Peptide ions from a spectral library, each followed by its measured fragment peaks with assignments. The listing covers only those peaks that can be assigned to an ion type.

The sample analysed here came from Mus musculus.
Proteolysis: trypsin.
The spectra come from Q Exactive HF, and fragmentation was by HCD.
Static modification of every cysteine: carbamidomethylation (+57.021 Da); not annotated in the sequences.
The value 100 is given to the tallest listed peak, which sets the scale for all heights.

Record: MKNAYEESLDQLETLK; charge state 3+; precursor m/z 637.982
136.08 55 imm(Y)
147.11 35 y1
260.14 7 b2
260.20 20 y2
326.17 6 int(LET-18)
344.18 7 int(LET)
349.15 12 int(NAY)
357.18 7 int(LDQ)
357.22 7 y6-18(2+)
361.24 25 y3
422.16 18 int(YEE)
472.27 9 y4-18
490.29 32 y4
603.38 35 y5
714.40 22 y6-17
731.44 28 y6
737.32 12 b6
828.45 6 y7-18
829.43 7 y7-17
846.46 100 y7
866.37 12 b7
935.39 14 b8-18
953.40 17 b8
1046.57 24 y9
1181.52 6 b10
Confidence: confident

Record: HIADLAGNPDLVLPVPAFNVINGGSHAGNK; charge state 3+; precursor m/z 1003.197
211.14 6 int(LP)
213.09 32 int(PD)
213.16 4 int(LV)
223.15 18 a2
251.15 13 b2
261.16 3 y2
262.12 3 int(FN)
304.17 4 b3-18
310.21 6 int(VLP)
316.17 6 int(PAF)
318.18 7 y3
326.17 16 int(PDL)
339.68 2 b7(2+)
361.19 3 int(FNV)
365.22 4 int(PVPA)
389.21 6 y4
396.71 3 b8(2+)
425.24 8 int(PDLV)
430.21 12 int(PAFN)
437.21 6 b4
494.23 12 b10-17(2+)
502.74 15 b10(2+)
522.30 3 a5
526.27 4 y5
529.28 14 int(PAFNV)
538.32 5 int(PDLVL)
550.30 11 b5
559.29 32 b11(2+)
608.82 18 b12(2+)
613.30 3 y6
621.33 16 b6
626.33 4 int(PVPAFN)
657.83 3 y13(2+)
665.36 5 b13(2+)
670.33 4 y7
678.35 11 b7
713.89 4 b14(2+)
727.35 17 y8
733.36 10 y15-17(2+)
741.87 49 y15(2+)
764.41 4 a8
775.37 5 b8-17
792.40 77 b8
839.94 9 y17(2+)
840.44 12 y17(2+) 13C
841.39 32 y9
896.47 8 y18(2+)
937.45 4 y10-17
954.48 38 y10
1053.55 11 y11
1117.56 56 b11
1150.55 3 y12-17
1167.59 18 y12
1188.64 5 a12
1199.61 4 b12-17
1216.63 66 b12
1301.72 3 a13
1312.70 5 b13-17
1314.65 13 y13
1329.71 63 b13
1385.68 8 y14
1465.72 10 y15-17
1482.74 100 y15
1525.84 26 b15
1581.81 7 y16
1660.86 4 y17-18
1661.84 14 y17-17
1678.86 95 y17
1693.94 3 b17
1791.94 13 y18
Confidence: confident